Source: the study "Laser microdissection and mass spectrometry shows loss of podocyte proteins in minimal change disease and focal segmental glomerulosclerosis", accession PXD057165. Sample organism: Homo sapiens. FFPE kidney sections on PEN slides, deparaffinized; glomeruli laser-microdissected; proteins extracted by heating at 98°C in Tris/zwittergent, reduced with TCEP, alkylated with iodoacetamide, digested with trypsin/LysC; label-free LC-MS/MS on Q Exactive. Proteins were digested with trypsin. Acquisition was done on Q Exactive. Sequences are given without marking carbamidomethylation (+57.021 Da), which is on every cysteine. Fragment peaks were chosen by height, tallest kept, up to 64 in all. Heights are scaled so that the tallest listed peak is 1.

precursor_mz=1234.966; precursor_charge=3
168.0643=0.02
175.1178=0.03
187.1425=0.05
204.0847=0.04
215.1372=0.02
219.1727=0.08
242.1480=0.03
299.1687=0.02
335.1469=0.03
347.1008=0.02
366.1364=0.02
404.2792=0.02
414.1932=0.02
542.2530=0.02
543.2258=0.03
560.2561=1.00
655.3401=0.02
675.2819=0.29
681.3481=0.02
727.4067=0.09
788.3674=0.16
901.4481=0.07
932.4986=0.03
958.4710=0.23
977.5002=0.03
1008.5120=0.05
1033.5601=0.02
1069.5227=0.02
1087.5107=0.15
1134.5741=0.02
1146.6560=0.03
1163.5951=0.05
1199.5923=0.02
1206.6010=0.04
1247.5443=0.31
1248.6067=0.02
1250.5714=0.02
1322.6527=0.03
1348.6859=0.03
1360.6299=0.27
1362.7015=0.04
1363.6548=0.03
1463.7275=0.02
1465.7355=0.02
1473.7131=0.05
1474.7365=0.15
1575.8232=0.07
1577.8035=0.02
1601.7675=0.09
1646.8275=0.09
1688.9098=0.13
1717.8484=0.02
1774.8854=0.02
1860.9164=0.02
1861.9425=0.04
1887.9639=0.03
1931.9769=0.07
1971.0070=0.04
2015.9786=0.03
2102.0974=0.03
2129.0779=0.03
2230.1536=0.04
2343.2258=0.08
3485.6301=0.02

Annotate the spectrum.
y1+	175.1178
y2+	335.1469
y4+	560.2561
y5+	675.2819
y6+	788.3674
y7+	901.4481
y8+	958.4710
y9+	1087.5107
y10+	1247.5443
y11+	1360.6299
y12+	1473.7131
y13+	1601.7675
b2+	215.1372
b9+	1033.5601
b14+	1575.8232
b15+	1688.9098
b18+	1931.9769
b20+	2102.0974
b21+	2230.1536
b22+	2343.2258
y4-NH3+	543.2258
b19-H2O+	1971.0070
a2+	187.1425
LQ internal	242.1480
GLQ internal	299.1687
CEG internal	347.1008

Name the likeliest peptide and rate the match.
TLPTLQELHLSDNLLGDAGLQLLCEGLLDPQCR
Conf.: 99%

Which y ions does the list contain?
y1, y2, y4, y5, y6, y7, y8, y9, y10, y11, y12 and y13.

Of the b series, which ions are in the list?
b2, b9, b14, b15, b18, b20, b21 and b22.